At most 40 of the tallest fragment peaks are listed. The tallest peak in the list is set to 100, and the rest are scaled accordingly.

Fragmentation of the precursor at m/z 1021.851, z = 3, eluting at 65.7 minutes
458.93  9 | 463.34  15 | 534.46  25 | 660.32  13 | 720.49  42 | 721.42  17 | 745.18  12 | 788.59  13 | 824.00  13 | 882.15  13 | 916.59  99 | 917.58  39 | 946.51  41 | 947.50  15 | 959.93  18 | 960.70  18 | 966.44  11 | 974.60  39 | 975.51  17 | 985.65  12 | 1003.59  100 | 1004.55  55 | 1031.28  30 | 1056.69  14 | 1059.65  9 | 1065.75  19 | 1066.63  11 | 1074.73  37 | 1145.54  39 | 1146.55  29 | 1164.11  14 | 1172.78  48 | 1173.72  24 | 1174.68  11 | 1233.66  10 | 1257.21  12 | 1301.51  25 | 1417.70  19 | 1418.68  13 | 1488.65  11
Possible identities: {"[TMT6plex]-ATEETGQAQSGQANC[Carbamidomethyl]QGLSPVSVASK[TMT6plex]": "fairly confident, 90%"}
Monoisotopic mass: 3062.5344 Da
Protein: Zinc finger transcription factor Trps1 (TRPS1, Q9UHF7)
Location: 160-185
Species: Homo sapiens
Measured neutral mass: 3062.531 Da
Residues whose order the peaks leave open: A1-E4, T5-Q7, A8-Q9, S10-Q12, N14-C15, P20-V21, S22-V23, S25-K26
Marked peaks:
y(2)+: 463.34
y(3)+: 534.46
y(5)+: 720.49
y(7)+: 916.59
y(7)++: 458.93
y(8)+: 1003.59
y(10)+: 1173.72
y(13)++: 788.59
y(14)++: 824.00
y(17)++: 959.93
y(19)++: 1059.65
b(4)+: 660.32
b(7)+: 946.51
b(9)+: 1145.54
b(12)+: 1417.70
b(13)+: 1488.65
b(13)++: 745.18
b(15)++: 882.15
b(17)++: 974.60
b(18)++: 1031.28
b(19)++: 1074.73
b(21)++: 1172.78
b(24)++: 1301.51
y(8)-H2O+: 985.65
b(19)-H2O++: 1065.75
y(5)+ 13C: 721.42
y(7)+ 13C: 917.58
b(7)+ 13C: 947.50
y(8)+ 13C: 1004.55
b(9)+ 13C: 1146.55
y(10)+ 13C: 1174.68
b(12)+ 13C: 1418.68

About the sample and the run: The biological material was derived from Homo sapiens. The sample: fraction: 18. The digest was prepared with trypsin. These are CID spectra acquired on Orbitrap Fusion Lumos. Low-resolution MS/MS; allow 0.5 m/z on fragment masses.